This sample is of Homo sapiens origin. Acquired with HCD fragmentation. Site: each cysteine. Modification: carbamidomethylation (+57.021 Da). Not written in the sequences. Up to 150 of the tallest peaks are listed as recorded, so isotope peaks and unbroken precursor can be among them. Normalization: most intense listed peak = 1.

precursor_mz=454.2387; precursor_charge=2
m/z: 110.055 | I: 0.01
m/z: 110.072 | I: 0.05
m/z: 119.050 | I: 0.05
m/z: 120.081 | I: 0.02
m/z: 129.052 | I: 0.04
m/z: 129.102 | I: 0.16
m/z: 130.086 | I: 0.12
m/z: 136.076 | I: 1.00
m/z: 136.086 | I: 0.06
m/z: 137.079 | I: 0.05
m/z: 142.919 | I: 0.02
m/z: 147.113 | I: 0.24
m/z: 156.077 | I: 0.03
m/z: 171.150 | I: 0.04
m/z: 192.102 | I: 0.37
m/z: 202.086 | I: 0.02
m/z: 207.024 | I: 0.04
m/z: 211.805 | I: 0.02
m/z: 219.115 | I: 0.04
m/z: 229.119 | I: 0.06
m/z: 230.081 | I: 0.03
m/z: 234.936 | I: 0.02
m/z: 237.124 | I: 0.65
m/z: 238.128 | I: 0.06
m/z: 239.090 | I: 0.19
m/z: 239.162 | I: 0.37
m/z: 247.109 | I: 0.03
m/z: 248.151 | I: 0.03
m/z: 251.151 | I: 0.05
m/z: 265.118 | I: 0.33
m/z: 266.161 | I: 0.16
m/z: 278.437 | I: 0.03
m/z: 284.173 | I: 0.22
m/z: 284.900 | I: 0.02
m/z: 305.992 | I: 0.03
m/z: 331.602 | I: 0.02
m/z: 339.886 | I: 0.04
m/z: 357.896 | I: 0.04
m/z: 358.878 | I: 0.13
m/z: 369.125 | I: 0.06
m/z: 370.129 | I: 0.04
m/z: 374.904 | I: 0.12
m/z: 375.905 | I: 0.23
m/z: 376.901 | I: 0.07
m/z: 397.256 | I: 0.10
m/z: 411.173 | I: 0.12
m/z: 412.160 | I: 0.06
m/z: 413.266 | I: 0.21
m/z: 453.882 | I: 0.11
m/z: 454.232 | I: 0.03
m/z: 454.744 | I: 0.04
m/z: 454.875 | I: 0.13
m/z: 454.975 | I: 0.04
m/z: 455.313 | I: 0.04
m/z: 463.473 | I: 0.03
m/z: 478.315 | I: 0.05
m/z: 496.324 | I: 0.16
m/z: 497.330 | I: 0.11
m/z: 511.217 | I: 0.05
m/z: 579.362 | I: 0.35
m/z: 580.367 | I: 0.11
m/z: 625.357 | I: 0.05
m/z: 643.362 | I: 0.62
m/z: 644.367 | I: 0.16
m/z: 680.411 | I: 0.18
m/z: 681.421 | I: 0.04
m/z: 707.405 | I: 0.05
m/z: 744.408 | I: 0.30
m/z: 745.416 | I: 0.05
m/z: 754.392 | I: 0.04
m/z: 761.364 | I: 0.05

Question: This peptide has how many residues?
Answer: Residue count: 7.

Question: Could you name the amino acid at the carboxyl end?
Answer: K = lysine.

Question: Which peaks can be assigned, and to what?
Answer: 147.113: y1 +K; 284.173: y2 +H; 397.256: y3 +L; 496.324: y4 +V; 643.362: y5 +M(+15.99); 744.408: y6 +T; 265.118: b2 +YT; 511.217: b4 +M(+15.99)V; 761.364: b6 +LH; 129.102: y1-H2O; 130.086: y1-NH3; 266.161: y2-H2O; 478.315: y4-H2O; 579.362: y5-CH4SO; 680.411: y6-CH4SO; 247.109: b2-H2O; 237.124: a2; 251.151: internal LH; 110.072: imm. H; 136.076: imm. Y; 137.079: imm. Y+i; 238.128: a2+i; 497.330: y4+i; 580.367: y5-CH4SO+i; 644.367: y5+i; 745.416: y6+i

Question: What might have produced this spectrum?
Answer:
- YTM(+15.99)VLHK: 99%

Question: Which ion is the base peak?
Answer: The ion observed at m/z 136.076 is imm. Y. It represents the immonium ion of tyrosine.